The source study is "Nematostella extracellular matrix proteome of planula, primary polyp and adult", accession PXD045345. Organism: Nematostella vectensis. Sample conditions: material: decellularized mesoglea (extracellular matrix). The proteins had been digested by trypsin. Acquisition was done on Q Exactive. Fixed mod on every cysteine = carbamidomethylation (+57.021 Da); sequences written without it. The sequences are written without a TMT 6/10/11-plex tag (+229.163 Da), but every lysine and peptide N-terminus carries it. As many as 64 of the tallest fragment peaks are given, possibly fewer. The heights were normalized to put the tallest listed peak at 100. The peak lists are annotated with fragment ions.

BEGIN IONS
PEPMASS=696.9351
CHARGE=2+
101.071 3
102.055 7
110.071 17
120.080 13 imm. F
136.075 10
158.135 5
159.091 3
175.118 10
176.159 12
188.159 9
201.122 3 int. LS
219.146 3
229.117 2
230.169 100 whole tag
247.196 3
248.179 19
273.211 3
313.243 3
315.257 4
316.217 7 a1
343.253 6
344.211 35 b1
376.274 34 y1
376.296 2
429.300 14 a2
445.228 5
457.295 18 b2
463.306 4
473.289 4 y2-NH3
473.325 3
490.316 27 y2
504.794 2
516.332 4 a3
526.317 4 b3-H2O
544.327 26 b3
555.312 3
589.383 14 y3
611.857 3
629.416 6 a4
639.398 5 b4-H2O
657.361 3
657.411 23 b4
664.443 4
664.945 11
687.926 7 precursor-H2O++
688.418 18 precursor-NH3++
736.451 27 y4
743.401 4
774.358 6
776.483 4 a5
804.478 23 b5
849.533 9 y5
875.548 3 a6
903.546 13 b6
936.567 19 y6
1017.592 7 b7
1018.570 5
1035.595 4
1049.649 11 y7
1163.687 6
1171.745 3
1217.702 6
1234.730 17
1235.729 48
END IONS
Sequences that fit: {"NLSIFVNK": "firm"}
Modified residues: only the fixed ones
Molecular formula: C59[13C]8H111N13[15N]2O16
Calculated monoisotopic mass: 1391.8542 Da
Mass error: +1.0 ppm
Share of listed intensity explained: 64%
Cleavages seen: 7 of 7
Taxon: Nematostella vectensis
Neutral mass: 1391.856 Da